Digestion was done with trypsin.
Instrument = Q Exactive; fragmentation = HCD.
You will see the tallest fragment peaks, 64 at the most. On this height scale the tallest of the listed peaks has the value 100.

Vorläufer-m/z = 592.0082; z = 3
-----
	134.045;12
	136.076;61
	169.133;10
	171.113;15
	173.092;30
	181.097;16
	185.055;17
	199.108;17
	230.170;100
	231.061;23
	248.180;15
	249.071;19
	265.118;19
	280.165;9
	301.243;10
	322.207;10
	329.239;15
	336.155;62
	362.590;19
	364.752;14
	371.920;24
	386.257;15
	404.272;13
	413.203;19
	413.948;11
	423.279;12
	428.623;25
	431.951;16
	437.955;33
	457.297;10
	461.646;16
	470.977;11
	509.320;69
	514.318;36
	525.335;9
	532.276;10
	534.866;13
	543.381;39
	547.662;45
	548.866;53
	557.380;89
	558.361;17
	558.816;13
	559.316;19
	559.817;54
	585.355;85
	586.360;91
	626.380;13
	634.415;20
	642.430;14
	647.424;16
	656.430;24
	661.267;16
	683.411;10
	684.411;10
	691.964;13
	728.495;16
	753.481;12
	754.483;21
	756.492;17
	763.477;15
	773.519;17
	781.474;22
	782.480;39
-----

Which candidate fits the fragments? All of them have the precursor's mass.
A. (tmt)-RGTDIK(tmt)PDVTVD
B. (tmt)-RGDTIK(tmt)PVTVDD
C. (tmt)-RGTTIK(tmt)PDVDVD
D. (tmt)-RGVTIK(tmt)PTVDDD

Candidate D: (tmt)-RGVTIK(tmt)PTVDDD. For the b and y ions, the match counts are 1 for A, 3 for B, 2 for C and 8 for D.

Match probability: 0.99
Assigned peaks: 230.170 = whole tag | 557.380 = b(6)++ | 548.866 = b(6)-NH3++ | 656.430 = b(8)++ | 231.061 = y(2)-H2O | 413.203 = internal-PTVD | 249.071 = y(2) | 756.492 = b(5) | 728.495 = a(5) | 647.424 = b(8)-H2O++ | 661.267 = y(6) | 763.477 = b(10)++ | 626.380 = b(4)-NH3 | 134.045 = y(1) | 322.207 = b(4)++ | 525.335 = b(3)-NH3